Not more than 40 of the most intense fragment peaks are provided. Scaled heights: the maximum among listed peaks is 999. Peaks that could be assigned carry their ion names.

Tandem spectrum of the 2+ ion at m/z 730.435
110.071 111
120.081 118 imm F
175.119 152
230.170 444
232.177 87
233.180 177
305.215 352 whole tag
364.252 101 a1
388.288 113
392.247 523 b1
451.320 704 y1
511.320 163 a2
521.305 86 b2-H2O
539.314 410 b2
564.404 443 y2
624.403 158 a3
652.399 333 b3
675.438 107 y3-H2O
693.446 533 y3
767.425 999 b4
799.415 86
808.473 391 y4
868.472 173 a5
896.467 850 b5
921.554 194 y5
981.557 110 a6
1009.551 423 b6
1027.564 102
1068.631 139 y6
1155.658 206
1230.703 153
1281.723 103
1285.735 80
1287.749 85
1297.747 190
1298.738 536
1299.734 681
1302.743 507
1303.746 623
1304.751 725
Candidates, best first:
#1 [+304.2071]-SFLDELK[+304.2071] (99%)
Modified residues: a TMTpro tag on the N-terminus and a TMTpro tag on K7 | Elemental formula: C55[13C]14H112N10[15N]4O19 | Calculated mass: 1458.8579 Da | Matched intensity: 59% | Bonds covered: 6 of 6 | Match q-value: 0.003 | Protein match: Condensin-2 complex subunit G2 (NCAPG2, Q86XI2) | Location: 1061-1067 | Taxon: Homo sapiens

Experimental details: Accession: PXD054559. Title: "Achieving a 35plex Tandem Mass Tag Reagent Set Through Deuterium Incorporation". Biological source: Homo sapiens. Digestion of the proteins employed trypsin. Ions fragmented via HCD.